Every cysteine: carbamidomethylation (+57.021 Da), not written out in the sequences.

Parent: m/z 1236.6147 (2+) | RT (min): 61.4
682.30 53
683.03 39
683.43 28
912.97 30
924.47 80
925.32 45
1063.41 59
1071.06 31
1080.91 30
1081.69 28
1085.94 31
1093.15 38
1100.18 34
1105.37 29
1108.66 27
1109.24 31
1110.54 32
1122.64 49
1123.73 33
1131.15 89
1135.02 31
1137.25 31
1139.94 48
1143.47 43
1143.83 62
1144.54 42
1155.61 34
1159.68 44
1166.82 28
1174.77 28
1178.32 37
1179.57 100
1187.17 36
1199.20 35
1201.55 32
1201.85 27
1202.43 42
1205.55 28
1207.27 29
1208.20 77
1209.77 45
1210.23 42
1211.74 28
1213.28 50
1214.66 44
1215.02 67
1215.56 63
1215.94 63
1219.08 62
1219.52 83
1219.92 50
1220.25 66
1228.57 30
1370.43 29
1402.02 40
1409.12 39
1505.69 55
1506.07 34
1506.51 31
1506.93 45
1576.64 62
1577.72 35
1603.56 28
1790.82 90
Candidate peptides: {"GQAGGLTFFAPSEERLESGLYSR": "90%"}
Modified residues: none
Matched intensity: 16%
Precursor neutral mass: 2471.215 Da
Residues whose order the peaks leave open: Q2-A3, G4-E13, E14-R15, L16-E17, S18-R23
Annotation:
* 1790.82 = b17
* 924.47 = y8
* 1208.20 = y22(2+)
* 682.30 = y6
* 925.32 = y8 13C
* 1209.77 = y10
* 1228.57 = prec-17(2+)
* 1108.66 = y20(2+)

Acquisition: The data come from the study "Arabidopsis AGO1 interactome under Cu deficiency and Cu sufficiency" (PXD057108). The sample was taken from Arabidopsis thaliana. Experimental condition: strain: Col-0; material: seedlings; time: 12 days growth; extract: Strep-Tactin affinity purification of TST-AGO1 complexes. Enzymatic digestion was performed using trypsin. Fragmentation was carried out by CID, with Orbitrap Fusion as the instrument. Fragment tolerance: 0.5 m/z.